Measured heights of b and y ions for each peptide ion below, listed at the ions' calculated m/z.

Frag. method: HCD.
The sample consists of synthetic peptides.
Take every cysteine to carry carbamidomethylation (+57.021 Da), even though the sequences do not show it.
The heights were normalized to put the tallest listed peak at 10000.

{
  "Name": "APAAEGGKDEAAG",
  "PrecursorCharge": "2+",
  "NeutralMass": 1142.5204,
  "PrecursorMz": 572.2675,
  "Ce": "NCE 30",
  "m_z": [147.076, 169.097, 218.114, 240.134, 311.171, 399.193, 440.214, 463.714, 488.223, 497.235, 499.233, 534.751, 536.749, 554.257, 647.299, 704.321, 833.364, 904.401, 926.421, 975.438, 997.458],
  "intensity": [3101, 7002, 500, 6099, 3701, 600, 2900, 2300, 400, 600, 5298, 3000, 10000, 500, 800, 5601, 4399, 4500, 1400, 5801, 2400],
  "annotation": ["y_2", "b_2", "y_3", "b_3", "b_4", "b_9++", "b_5", "b_10++", "y_11++", "b_6", "b_11++", "b_12++", "y_12++", "b_7", "y_7", "y_8", "y_9", "y_10", "b_10", "y_11", "b_11"]
}

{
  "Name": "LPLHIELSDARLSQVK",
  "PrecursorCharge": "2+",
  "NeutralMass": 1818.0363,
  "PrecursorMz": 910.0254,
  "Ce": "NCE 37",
  "m_z": [147.113, 211.144, 246.181, 324.228, 461.287, 574.371, 679.886, 703.414, 730.457, 748.415, 787.438, 801.494, 804.957, 853.483, 916.521, 1003.553, 1018.557, 1116.637, 1245.680, 1358.764, 1495.823, 1608.907],
  "intensity": [800, 3201, 500, 600, 5000, 1700, 300, 1400, 500, 2900, 500, 9600, 300, 1000, 900, 2600, 600, 3999, 10000, 7500, 2200, 1500],
  "annotation": ["y_1", "b_2", "y_2", "b_3", "b_4", "b_5", "y_12++", "b_6", "y_6", "y_13++", "b_14++", "y_7", "y_14++", "y_15++", "y_8", "y_9", "b_9", "y_10", "y_11", "y_12", "y_13", "y_14"]
}

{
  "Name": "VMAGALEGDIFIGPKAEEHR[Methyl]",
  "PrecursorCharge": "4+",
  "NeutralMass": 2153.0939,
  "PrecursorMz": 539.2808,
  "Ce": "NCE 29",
  "m_z": [189.135, 231.116, 302.153, 326.194, 350.861, 399.884, 430.212, 440.735, 469.246, 525.788, 543.296, 575.637, 584.279, 599.322, 655.316, 655.864, 672.339, 713.378, 741.889, 806.410, 844.387, 862.952, 880.464, 926.981, 937.485, 957.471, 962.500, 1050.569],
  "intensity": [300, 1700, 200, 1100, 200, 300, 1300, 1300, 4600, 4099, 1100, 200, 300, 7998, 700, 2600, 200, 1600, 10000, 6499, 1100, 1600, 600, 700, 1899, 300, 200, 500],
  "annotation": ["y_1", "b_2", "b_3", "y_2", "y_9+++", "y_10+++", "b_5", "y_7++", "y_8++", "y_9++", "b_6", "y_15+++", "y_4", "y_10++", "y_5", "y_11++", "b_7", "y_12++", "y_13++", "y_14++", "b_9", "y_15++", "y_7", "y_17++", "y_8", "b_10", "y_18++", "y_9"]
}

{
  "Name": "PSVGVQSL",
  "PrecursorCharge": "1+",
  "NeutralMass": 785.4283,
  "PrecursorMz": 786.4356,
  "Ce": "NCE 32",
  "m_z": [132.102, 185.092, 284.160, 341.182, 347.193, 440.250, 446.261, 503.282, 568.309, 602.351, 655.341, 689.383],
  "intensity": [1000, 3000, 2600, 10000, 2500, 5801, 300, 500, 3201, 900, 1700, 300],
  "annotation": ["y_1", "b_2", "b_3", "b_4", "y_3", "b_5", "y_4", "y_5", "b_6", "y_6", "b_7", "y_7"]
}

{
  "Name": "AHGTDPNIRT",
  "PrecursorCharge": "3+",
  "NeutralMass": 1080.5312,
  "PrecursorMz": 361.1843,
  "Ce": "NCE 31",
  "m_z": [120.066, 209.103, 266.125, 276.167, 300.677, 367.172, 389.251, 482.199, 503.294, 579.252, 600.346, 693.295],
  "intensity": [500, 10000, 2200, 2500, 700, 1801, 5000, 5601, 4700, 400, 1000, 300],
  "annotation": ["y_1", "b_2", "b_3", "y_2", "y_5++", "b_4", "y_3", "b_5", "y_4", "b_6", "y_5", "b_7"]
}

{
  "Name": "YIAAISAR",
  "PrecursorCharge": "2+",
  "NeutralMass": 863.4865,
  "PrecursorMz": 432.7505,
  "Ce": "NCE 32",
  "m_z": [175.119, 246.156, 277.155, 333.188, 348.192, 446.272, 517.309, 588.346, 701.430],
  "intensity": [800, 200, 1000, 600, 300, 1000, 1801, 10000, 900],
  "annotation": ["y_1", "y_2", "b_2", "y_3", "b_3", "y_4", "y_5", "y_6", "y_7"]
}

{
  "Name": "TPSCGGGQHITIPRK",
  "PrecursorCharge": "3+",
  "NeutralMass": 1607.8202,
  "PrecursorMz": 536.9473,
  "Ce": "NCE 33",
  "m_z": [147.113, 199.108, 286.140, 303.214, 364.245, 400.267, 432.774, 441.680, 446.170, 498.222, 513.351, 525.314, 548.746, 553.825, 582.336, 614.398, 662.351, 705.867, 727.482, 731.865, 745.293, 754.394, 864.541, 882.352, 1163.664],
  "intensity": [833, 2500, 476, 119, 119, 3215, 1071, 2500, 119, 595, 1190, 476, 238, 714, 4404, 10000, 4285, 8809, 3691, 238, 1548, 1786, 1071, 595, 357],
  "annotation": ["y_1", "b_2", "b_3", "y_2", "y_6++", "y_3", "y_7++", "b_9++", "b_4", "b_10++", "y_4", "y_9++", "b_11++", "y_10++", "y_11++", "y_5", "y_12++", "y_13++", "y_6", "b_14++", "b_8", "y_14++", "y_7", "b_9", "y_11"]
}

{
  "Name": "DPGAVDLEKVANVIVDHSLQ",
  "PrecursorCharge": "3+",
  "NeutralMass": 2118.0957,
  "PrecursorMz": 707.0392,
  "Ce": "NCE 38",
  "m_z": [147.076, 213.087, 260.160, 270.108, 341.146, 347.193, 440.214, 484.251, 512.775, 548.288, 555.241, 599.278, 654.843, 668.325, 698.347, 711.385, 726.396, 797.368, 811.431, 840.452, 910.499, 925.505, 1024.542, 1095.579, 1194.648, 1322.743],
  "intensity": [5098, 5200, 1200, 10000, 6401, 300, 3000, 3000, 200, 400, 700, 2300, 300, 1000, 2500, 300, 200, 1200, 2500, 700, 800, 200, 1200, 1801, 800, 300],
  "annotation": ["y_1", "b_2", "y_2", "b_3", "b_4", "y_3", "b_5", "y_4", "y_9++", "b_11++", "b_6", "y_5", "b_13++", "b_7", "y_6", "b_14++", "y_13++", "b_8", "y_7", "y_15++", "y_8", "y_17++", "y_9", "y_10", "y_11", "y_12"]
}

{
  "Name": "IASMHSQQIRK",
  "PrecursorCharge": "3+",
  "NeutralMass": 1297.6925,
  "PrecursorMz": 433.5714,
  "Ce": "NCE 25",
  "m_z": [185.128, 380.227, 448.757, 514.277, 544.357, 557.793, 593.311, 672.415, 759.447],
  "intensity": [1000, 100, 900, 400, 100, 7598, 10000, 100, 400],
  "annotation": ["b_2", "y_6++", "y_7++", "y_8++", "y_4", "y_9++", "y_10++", "y_5", "y_6"]
}

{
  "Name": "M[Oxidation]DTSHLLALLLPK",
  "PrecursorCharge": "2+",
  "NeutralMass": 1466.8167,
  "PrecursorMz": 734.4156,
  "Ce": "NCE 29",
  "m_z": [147.113, 244.166, 263.070, 357.250, 364.117, 443.210, 470.334, 499.752, 509.345, 552.861, 556.294, 583.418, 588.208, 603.384, 654.455, 660.898, 701.292, 767.539, 814.376, 880.623, 885.413, 998.498, 1017.682, 1104.714, 1111.582, 1205.762, 1224.666],
  "intensity": [500, 10000, 600, 1100, 200, 300, 300, 500, 500, 200, 300, 300, 600, 600, 400, 100, 800, 700, 800, 600, 1300, 2200, 400, 300, 2700, 100, 1899],
  "annotation": ["y_1", "y_2", "b_2", "y_3", "b_3", "b_8++", "y_4", "b_9++", "y_9++", "y_10++", "b_10++", "y_5", "b_5", "y_11++", "y_6", "y_12++", "b_6", "y_7", "b_7", "y_8", "b_8", "b_9", "y_9", "y_10", "b_10", "y_11", "b_11"]
}

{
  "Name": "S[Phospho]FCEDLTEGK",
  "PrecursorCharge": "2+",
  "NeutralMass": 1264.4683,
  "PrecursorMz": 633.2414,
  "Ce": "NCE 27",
  "m_z": [147.113, 204.134, 315.074, 333.177, 434.225, 475.105, 476.208, 547.309, 549.742, 662.336, 791.378, 951.409, 1098.477],
  "intensity": [1500, 3799, 300, 1801, 2100, 700, 4800, 1700, 1100, 3401, 10000, 8999, 1200],
  "annotation": ["y_1", "y_2", "b_2", "y_3", "y_4", "b_3", "y_8++", "y_5", "y_9++", "y_6", "y_7", "y_8", "y_9"]
}

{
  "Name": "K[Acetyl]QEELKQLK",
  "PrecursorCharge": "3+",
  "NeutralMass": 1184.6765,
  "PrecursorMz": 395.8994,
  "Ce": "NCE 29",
  "m_z": [147.113, 258.679, 260.197, 299.171, 315.221, 379.742, 388.255, 428.214, 444.263, 463.751, 508.293, 516.350, 520.293, 557.257, 629.434, 670.341, 758.477, 798.436, 887.520, 926.494],
  "intensity": [7202, 1100, 3101, 7500, 10000, 700, 6001, 5098, 3701, 1700, 3601, 9302, 300, 5498, 3101, 2000, 2400, 800, 700, 800],
  "annotation": ["y_1", "y_4++", "y_2", "b_2", "y_5++", "y_6++", "y_3", "b_3", "y_7++", "b_7++", "y_8++", "y_4", "b_8++", "b_4", "y_5", "b_5", "y_6", "b_6", "y_7", "b_7"]
}